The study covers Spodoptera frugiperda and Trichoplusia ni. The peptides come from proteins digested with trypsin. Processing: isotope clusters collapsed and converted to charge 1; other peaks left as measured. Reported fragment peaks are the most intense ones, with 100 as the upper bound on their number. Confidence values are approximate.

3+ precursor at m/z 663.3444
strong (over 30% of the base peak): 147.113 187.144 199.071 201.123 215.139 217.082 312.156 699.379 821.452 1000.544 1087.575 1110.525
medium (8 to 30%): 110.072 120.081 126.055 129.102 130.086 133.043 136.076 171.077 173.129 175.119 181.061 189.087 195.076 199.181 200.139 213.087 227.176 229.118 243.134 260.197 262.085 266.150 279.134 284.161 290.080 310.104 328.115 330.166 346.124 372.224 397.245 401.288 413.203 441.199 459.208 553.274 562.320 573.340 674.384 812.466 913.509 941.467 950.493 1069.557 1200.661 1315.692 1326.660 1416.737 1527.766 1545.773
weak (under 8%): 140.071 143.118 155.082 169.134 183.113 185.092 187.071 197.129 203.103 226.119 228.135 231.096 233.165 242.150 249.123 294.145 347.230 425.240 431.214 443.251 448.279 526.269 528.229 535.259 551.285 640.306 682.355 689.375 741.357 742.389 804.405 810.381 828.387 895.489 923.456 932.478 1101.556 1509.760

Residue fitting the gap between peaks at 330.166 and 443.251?
They sit 113.085 apart, and that matches leucine or isoleucine (L/I) (residue mass 113.084).

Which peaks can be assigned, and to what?
147.113,y1 +K
260.197,y2 +L
347.230,y3 +S
448.279,y4 +T
562.320,y5 +N
699.379,y6 +H
812.466,y7 +I
913.509,y8 +T
1000.544,y9 +S
1087.575,y10 +S
1200.661,y11 +I
1315.692,y12 +D
1416.737,y13 +T
1545.773,y14 +E
217.082,b2 +ES
330.166,b3 +L
443.251,b4 +I
129.102,y1-H2O
130.086,y1-NH3
682.355,y6-NH3
1069.557,y10-H2O
1527.766,y14-H2O
199.071,b2-H2O
312.156,b3-H2O
425.240,b4-H2O
189.087,a2
328.115,int(ETD-H2O)
346.124,int(ETD)
459.208,int(IETD)
110.072,imm H

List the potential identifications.
ESLIETDISSTIHNTSLK
Match probability: 99%
Could also be: none close

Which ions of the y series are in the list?
y1, y2, y3, y4, y5, y6, y7, y8, y9, y10, y11, y12, y13 and y14.

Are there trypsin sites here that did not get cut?
None.

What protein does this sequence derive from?
SFRICE_023337 (SFRICE_023337, A0A2H1WRE9, Spodoptera frugiperda), residues 552 to 569.

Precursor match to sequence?
By calculation the m/z is 663.3443, which means an error of +0.2 ppm.